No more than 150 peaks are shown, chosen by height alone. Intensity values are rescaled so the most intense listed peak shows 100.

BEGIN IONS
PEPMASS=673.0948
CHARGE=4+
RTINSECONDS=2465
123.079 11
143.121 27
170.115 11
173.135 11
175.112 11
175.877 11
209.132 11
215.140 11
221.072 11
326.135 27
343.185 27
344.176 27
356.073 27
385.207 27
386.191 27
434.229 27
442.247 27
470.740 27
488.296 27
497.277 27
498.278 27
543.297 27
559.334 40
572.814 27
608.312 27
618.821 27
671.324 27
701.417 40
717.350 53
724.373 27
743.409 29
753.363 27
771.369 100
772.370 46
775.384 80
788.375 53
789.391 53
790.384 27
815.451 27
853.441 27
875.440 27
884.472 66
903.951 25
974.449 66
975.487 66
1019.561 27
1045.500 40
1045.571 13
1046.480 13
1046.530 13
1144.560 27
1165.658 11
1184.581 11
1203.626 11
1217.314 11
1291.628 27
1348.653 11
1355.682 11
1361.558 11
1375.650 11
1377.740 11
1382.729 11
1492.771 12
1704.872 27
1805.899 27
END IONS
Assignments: 717.350 (y5), 788.375 (y6 +A), 974.449 (y7 +W), 1045.500 (y8 +A), 1144.560 (y9 +V), 1291.628 (y10 +F), 1704.872 (y15), 1805.899 (y16 +T), 498.278 (b5), 771.369 (b8 +GDT), 386.191 (b8(2+)), 884.472 (b9 +L), 1375.650 (y11-NH3), 753.363 (b8-H2O), 772.370 (b8 iso1)
Hits:
#1 RVGGQGDTLTGAIATFVAWAQNYHR 0.90
Modified residues: none
Molecular formula: C119H181N37O35
Calculated monoisotopic mass: 2688.3521 Da
Precursor mass error: -0.7 ppm
Backbone bonds with an ion: 10 of 24
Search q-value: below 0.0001

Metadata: The sample: organism: Schwanniomyces etchellsii; strain: CECT 11406; material: yeast cells. Proteins were digested with trypsin. The mass spectrometer was TripleTOF 6600+.